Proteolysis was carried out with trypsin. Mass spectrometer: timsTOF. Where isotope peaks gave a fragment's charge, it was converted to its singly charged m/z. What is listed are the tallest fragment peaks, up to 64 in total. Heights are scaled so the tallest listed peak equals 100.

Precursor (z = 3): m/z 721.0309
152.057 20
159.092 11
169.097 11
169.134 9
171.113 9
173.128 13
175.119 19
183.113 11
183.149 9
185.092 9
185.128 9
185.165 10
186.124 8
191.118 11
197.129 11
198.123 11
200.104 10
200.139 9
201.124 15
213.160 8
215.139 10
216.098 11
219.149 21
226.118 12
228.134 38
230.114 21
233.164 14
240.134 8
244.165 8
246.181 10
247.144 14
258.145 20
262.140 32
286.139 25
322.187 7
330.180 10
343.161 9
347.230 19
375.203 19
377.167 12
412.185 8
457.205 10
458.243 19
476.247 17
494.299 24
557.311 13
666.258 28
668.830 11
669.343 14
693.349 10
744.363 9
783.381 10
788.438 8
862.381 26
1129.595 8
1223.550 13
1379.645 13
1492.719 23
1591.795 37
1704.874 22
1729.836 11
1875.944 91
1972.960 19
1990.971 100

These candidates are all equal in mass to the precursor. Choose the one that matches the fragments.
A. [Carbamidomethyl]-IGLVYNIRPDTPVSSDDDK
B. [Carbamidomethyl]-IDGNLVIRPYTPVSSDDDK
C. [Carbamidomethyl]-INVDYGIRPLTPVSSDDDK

Candidate B. Matched b and y ions per candidate: 7 for A, 15 for B and 6 for C.

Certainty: 0.85
Peaks accounted for:
- 262.14: y(2)
- 377.17: y(3)
- 666.26: y(6)
- 862.38: y(8)
- 1223.55: y(11)
- 1379.65: y(12)
- 1492.72: y(13)
- 1591.80: y(14)
- 1704.87: y(15)
- 1875.94: y(17)
- 1990.97: y(18)
- 171.11: b(1)
- 286.14: b(2)
- 343.16: b(3)
- 457.21: b(4)
- 1972.96: y(18)-H2O
- 258.15: a(2)
- 169.13: PV-CO internal
- 185.17: LV-CO internal
- 197.13: PV internal
- 200.14: NL-CO internal
- 213.16: LV internal
- 228.13: NL internal